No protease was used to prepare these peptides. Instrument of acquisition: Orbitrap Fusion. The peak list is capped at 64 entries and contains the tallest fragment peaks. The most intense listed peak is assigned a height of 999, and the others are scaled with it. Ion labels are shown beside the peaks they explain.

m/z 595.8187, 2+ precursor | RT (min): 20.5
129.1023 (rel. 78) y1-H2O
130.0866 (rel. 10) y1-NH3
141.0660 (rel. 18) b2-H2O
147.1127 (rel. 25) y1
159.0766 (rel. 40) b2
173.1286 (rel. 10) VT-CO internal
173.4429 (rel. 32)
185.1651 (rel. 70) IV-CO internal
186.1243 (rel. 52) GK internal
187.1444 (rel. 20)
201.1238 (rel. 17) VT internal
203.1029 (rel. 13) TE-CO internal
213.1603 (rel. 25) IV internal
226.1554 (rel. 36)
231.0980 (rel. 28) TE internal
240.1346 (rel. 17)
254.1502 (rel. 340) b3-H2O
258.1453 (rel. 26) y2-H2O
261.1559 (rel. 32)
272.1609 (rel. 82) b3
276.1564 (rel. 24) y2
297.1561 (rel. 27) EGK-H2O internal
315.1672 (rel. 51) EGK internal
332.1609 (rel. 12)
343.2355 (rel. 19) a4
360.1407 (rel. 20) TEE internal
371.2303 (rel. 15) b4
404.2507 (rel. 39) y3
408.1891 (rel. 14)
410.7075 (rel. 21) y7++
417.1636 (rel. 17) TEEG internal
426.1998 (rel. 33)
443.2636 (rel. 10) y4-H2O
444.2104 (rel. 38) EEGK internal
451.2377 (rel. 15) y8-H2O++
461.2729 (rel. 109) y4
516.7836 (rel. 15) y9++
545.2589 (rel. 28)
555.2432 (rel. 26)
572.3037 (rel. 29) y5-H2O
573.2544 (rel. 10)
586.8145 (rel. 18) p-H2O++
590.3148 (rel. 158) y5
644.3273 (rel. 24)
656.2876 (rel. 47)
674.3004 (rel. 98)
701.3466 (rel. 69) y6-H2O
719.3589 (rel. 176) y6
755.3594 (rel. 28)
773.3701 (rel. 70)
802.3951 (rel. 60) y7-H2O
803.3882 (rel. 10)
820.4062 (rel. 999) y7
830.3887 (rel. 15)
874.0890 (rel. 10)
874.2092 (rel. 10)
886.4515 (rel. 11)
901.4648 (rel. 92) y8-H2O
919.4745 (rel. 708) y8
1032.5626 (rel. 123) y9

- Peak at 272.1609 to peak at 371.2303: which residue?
  The spacing of 99.0694 matches valine (V), whose residue mass is 99.0684.

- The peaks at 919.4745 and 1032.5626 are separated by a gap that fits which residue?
  Difference 113.0881, in line with leucine or isoleucine (L/I) (residue mass 113.0841).

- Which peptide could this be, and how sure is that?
  1) GTIVTEEGKEK	secure